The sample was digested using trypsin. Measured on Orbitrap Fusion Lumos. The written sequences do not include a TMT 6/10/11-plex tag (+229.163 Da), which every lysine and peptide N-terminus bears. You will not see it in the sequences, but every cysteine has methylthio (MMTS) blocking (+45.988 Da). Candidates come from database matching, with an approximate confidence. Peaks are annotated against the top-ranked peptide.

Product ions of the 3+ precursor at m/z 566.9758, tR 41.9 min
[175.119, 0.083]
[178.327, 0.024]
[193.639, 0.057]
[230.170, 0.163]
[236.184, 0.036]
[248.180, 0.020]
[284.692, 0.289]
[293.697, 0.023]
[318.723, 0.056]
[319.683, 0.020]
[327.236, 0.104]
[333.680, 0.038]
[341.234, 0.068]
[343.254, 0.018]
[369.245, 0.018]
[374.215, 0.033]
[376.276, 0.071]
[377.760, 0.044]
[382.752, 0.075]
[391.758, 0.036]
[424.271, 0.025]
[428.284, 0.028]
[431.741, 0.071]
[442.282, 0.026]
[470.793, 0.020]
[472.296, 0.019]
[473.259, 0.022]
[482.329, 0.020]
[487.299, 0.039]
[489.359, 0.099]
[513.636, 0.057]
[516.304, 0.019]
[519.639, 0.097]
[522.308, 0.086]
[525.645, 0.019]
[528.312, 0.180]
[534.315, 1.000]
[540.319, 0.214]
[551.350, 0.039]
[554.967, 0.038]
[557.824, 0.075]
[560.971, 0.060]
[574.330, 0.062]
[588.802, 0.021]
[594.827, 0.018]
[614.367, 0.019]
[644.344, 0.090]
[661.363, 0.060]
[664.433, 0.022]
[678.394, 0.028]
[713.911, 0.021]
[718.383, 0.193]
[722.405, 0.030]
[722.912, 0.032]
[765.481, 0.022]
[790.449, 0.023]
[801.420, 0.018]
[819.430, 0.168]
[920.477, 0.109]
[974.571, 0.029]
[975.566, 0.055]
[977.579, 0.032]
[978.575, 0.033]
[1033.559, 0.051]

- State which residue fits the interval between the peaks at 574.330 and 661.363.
  Observed difference: 87.033. Matching residue: serine (S). Residue mass: 87.032.

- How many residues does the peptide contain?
  Residues: 13.

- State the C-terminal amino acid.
  R, that is, arginine.

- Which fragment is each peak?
  y_1 +R	175.12
y_3 +QA	374.22
y_4 +I	487.30
y_5 +S	574.33
y_6 +S	661.36
y_7 +G	718.38
y_8 +T	819.43
y_9 +T	920.48
y_10 +L	1033.56
b_1(2+) +R	193.64
b_3(2+) +LS(+79.97)	333.68
y_8-18	801.42
b_2-17	482.33
b_3-98(2+)	284.69
b_4-98(2+)	341.23
b_5-98(2+)	391.76
b_5-18(2+)	431.74
b_6-98(2+)	442.28
b_7-98(2+)	470.79
b_9-98(2+)	557.82
b_10-98(2+)	614.37
b_11-98(2+)	678.39
b_12-98(2+)	713.91
precursor-98(3+)	534.32
precursor-18(3+)	560.97
cleaved tag	230.17

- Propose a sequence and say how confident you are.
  {"RLS(+79.97)LTTGSSIQAR": "99%"}

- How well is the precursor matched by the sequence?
  The calculated value is m/z 566.9749, and the resulting error is +1.6 ppm.